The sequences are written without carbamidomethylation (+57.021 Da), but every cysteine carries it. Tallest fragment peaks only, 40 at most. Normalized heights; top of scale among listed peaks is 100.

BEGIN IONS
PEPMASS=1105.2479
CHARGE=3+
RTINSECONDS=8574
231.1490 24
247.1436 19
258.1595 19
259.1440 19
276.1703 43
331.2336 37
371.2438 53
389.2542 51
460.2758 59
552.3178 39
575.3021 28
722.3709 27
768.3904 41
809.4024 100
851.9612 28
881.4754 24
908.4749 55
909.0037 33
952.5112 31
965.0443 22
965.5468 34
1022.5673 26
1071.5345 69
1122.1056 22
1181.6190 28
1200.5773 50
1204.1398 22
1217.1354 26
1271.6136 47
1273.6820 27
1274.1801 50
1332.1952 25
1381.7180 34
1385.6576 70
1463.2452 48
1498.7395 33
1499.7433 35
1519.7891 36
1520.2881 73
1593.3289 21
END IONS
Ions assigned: 331.2336 y3 | 460.2758 y4 | 575.3021 y5 | 722.3709 y6 | 809.4024 y7 | 908.4749 y8 | 1071.5345 y9 | 1200.5773 y10 | 1271.6136 y11 | 1385.6576 y12 | 1498.7395 y13 | 1181.6190 y21(2+) | 1217.1354 y22(2+) | 1273.6820 y23(2+) | 1381.7180 y25(2+) | 1463.2452 y26(2+) | 1519.7891 y27(2+) | 1593.3289 y28(2+) | 276.1703 b2 | 389.2542 b3 | 552.3178 b4 | 768.3904 b6 | 881.4754 b7 | 952.5112 b8 | 851.9612 b15(2+) | 965.0443 b17(2+) | 1122.1056 b20(2+) | 258.1595 b2-18 | 259.1440 b2-17 | 371.2438 b3-18 | 965.5468 b17(2+)+i | 1274.1801 y23(2+)+i | 1499.7433 y13+i | 1520.2881 y27(2+)+i
Leading candidate: KFIYTDIAPRPELASIINAEYVSFDELAK (99%)
PTMs: none
Mass error: -1.9 ppm
Explained intensity: 90%
Backbone bonds with an ion: 19 of 28
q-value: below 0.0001
Observed mass: 3312.722 Da

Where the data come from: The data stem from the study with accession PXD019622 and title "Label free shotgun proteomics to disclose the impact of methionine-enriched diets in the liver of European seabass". Organism: Dicentrarchus labrax. The proteins underwent trypsin digestion. Instrument used: Q Exactive.